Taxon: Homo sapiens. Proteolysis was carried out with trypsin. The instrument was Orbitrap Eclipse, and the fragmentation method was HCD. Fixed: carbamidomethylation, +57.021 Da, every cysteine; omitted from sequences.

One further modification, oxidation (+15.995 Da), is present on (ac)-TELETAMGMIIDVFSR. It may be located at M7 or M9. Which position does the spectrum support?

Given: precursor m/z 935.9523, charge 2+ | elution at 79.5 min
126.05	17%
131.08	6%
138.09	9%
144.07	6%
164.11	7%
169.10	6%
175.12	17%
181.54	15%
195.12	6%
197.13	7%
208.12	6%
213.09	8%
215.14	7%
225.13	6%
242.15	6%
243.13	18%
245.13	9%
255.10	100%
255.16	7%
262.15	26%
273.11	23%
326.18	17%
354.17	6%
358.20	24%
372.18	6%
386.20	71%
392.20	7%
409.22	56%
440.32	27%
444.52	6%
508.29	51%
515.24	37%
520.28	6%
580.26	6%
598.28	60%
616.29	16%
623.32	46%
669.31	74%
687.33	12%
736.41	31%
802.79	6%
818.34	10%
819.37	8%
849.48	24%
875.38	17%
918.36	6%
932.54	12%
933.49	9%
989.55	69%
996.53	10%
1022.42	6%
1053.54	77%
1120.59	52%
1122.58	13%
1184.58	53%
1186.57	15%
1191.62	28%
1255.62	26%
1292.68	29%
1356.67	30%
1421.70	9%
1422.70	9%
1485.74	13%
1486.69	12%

Agreement with b8 at 875.38, y8 at 996.53 and y9 at 1053.54 is found for M9 but not for M7. The modification is located at M9, i.e. (ac)-TELETAMGM(ox)IIDVFSR.

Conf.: 0.99
Assignments: 144.07 [b1], 175.12 [y1], 225.13 [int(EL-H2O)], 243.13 [int(EL)], 245.13 [y2-NH3], 255.10 [b2-H2O], 262.15 [y2], 273.11 [b2], 354.17 [int(ELE-H2O)], 358.20 [a3], 372.18 [int(ELE)], 386.20 [b3], 392.20 [y3-NH3], 409.22 [y3], 508.29 [y4], 515.24 [b4], 598.28 [b5-H2O], 616.29 [b5], 623.32 [y5], 669.31 [b6-H2O], 687.33 [b6], 736.41 [y6], 849.48 [y7], 875.38 [b8], 989.55 [y9-CH4SO], 996.53 [y8], 1022.42 [b9], 1053.54 [y9], 1120.59 [y10-CH4SO], 1184.58 [y10], 1191.62 [y11-CH4SO], 1255.62 [y11], 1292.68 [y12-CH4SO], 1356.67 [y12], 1485.74 [y13]